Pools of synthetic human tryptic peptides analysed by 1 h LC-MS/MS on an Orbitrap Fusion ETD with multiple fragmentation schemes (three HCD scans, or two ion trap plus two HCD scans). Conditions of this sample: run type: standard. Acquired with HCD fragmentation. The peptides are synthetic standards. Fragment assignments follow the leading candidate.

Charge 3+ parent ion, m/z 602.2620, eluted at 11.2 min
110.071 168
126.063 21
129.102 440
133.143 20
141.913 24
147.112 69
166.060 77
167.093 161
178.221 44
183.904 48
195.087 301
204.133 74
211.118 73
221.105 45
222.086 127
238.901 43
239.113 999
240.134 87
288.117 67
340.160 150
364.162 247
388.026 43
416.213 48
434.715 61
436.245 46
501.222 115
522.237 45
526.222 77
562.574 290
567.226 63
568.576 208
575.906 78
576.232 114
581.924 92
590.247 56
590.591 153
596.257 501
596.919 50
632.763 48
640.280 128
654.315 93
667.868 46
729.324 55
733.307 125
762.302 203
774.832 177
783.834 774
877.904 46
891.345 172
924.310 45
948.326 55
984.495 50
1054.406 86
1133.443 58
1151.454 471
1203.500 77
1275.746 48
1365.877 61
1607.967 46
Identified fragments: 147.112 y1, 204.133 y2, 364.162 y3, 501.222 y4, 762.302 y6, 891.345 y7, 1054.406 y8, 1151.454 y9, 576.232 y9(2+), 640.280 y10(2+), 733.307 y12(2+), 783.834 y13(2+), 568.576 y14(3+), 239.113 b2, 340.160 b3, 526.222 b5, 654.315 b6, 522.237 b9(2+), 1203.500 b10, 129.102 y1-18, 1133.443 y9-18, 567.226 y9-18(2+), 774.832 y13-18(2+), 221.105 b2-18, 211.118 a2, 596.257 p-18(3+), 288.117 internal TGE, 416.213 internal TGEK, 110.071 Imm-H
Best hit: THTGEKPYEC(+57.02)THC(+57.02)GK
Certainty: 99%
Monoisotopic mass: 1803.7669 Da | Bonds covered: 13 of 14 | Neutral mass: 1803.764 Da | Stretches of unproven order: G4-E5